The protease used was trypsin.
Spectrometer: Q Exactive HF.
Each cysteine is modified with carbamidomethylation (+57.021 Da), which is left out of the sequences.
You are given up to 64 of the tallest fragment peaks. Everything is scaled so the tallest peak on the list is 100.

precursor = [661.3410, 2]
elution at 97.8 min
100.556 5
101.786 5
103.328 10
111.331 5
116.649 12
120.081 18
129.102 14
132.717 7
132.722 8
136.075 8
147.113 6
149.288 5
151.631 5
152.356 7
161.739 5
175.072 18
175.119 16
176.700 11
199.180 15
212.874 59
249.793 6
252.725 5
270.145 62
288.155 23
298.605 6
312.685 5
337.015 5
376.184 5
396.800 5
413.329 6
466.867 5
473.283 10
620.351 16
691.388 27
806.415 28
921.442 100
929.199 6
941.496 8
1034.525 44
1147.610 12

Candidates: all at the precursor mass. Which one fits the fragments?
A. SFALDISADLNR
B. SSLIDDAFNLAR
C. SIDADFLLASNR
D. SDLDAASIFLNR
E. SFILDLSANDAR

B
Matching the b and y ions to the spectrum gives 1 for A, 10 for B, 1 for C, 1 for D and 1 for E.

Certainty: 99%
Identified fragments: 175.119 -> y1+; 473.283 -> y4+; 620.351 -> y5+; 691.388 -> y6+; 806.415 -> y7+; 921.442 -> y8+; 1034.525 -> y9+; 1147.610 -> y10+; 175.072 -> b2+; 288.155 -> b3+; 270.145 -> b3-H2O+; 120.081 -> imm(F)